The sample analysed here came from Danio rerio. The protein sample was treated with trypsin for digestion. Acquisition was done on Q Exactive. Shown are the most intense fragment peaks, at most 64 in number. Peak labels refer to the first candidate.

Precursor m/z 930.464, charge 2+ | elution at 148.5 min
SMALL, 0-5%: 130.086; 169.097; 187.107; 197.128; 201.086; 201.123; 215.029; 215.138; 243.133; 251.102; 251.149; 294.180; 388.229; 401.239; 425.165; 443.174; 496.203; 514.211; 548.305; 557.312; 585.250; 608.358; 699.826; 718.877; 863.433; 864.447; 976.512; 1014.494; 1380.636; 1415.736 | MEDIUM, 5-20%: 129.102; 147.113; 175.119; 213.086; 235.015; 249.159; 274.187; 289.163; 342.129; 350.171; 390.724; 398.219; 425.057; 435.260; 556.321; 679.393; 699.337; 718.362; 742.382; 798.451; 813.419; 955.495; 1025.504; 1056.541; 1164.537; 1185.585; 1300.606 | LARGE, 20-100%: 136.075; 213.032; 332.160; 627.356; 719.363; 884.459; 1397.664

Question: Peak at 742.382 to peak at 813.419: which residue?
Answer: The match is alanine (A): gap 71.037, residue mass 71.037.

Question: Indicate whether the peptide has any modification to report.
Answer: None.

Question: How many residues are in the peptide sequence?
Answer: Length: 19 residues.

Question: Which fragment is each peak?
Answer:
- y1 +R, 175.119
- y3 +GG, 289.163
- y4 +V, 388.229
- y6 +PA, 556.321
- y7 +A, 627.356
- y8 +D, 742.382
- y9 +A, 813.419
- y10 +A, 884.459
- y11 +A, 955.495
- y12 +T, 1056.541
- y13 +E, 1185.585
- y14 +D, 1300.606
- y15 +P, 1397.664
- y15++, 699.337
- b2 +VS, 187.107
- b3 +Y, 350.171
- y15-NH3, 1380.636
- b2-H2O, 169.097
- b3-H2O, 332.160
- internal PD, 213.086
- internal SY, 251.102
- internal PDE, 342.129
- internal PDET, 443.174
- internal PDETA, 514.211
- internal PDETAA, 585.250
- Imm-Y, 136.075

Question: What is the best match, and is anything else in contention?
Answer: VSYIPDETAAADAPAVGGR
Estimated confidence: very strong

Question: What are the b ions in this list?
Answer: b2 and b3.